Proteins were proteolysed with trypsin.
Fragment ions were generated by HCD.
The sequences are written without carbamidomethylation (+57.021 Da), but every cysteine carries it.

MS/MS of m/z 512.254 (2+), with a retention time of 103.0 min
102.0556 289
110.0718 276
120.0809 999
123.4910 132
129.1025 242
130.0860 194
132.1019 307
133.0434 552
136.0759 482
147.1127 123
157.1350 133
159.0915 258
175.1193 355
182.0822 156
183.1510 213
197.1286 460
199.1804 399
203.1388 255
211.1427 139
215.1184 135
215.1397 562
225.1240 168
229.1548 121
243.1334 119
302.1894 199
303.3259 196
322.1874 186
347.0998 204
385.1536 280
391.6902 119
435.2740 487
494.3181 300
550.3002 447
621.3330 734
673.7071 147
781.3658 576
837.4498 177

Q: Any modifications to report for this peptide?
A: None.

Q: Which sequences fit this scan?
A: ELCADLFR
Assignment confidence: probable

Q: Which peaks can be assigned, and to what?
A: y1 (175.1193) | y2 (322.1874) | y3 (435.2740) | y4 (550.3002) | y5 (621.3330) | y6 (781.3658) | b2 (243.1334) | b2-H2O (225.1240) | b3-H2O (385.1536) | a1 (102.0556) | a2 (215.1397) | int CAD (347.0998) | imm(F) (120.0809) | imm(C(cam)) (133.0434)

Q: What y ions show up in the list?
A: y1, y2, y3, y4, y5 and y6.